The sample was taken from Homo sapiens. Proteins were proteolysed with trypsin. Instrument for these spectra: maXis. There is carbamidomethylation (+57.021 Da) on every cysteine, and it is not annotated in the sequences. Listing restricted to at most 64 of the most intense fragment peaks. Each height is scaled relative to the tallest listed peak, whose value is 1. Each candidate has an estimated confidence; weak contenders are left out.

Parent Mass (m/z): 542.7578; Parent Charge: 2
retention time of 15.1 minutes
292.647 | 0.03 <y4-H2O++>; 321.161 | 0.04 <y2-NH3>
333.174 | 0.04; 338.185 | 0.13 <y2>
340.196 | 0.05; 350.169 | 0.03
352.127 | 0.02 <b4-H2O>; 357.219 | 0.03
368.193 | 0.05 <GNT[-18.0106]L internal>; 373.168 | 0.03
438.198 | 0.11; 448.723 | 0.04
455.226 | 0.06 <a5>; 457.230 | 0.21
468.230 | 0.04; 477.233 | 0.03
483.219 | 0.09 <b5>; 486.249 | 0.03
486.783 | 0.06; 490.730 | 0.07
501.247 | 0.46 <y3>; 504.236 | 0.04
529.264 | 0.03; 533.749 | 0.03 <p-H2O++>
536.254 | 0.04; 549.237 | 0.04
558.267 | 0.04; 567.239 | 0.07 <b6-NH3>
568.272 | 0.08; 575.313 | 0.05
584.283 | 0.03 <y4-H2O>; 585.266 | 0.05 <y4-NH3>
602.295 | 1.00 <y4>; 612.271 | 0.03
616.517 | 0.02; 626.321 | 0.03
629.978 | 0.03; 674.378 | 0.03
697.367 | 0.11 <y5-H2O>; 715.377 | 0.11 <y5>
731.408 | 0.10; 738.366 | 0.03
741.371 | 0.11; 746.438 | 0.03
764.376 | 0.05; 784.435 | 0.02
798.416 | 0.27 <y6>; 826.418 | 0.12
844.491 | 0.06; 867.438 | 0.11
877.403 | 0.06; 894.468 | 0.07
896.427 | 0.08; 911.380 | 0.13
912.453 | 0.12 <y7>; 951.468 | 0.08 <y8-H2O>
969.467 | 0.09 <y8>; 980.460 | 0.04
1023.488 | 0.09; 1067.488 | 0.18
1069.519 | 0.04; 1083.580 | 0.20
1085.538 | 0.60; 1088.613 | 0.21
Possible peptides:
1. DGNT[-18.0106]LTYYR, fairly high
Mods: dehydration on T4
Calculated monoisotopic mass: 1083.4985 Da
Mass error: +2.3 ppm
Share of listed intensity explained: 45%
Backbone bonds with an ion: 7 of 8
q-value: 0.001
Protein's organism: Homo sapiens
Neutral mass: 1083.501 Da
Stretches of unproven order: Y8-R9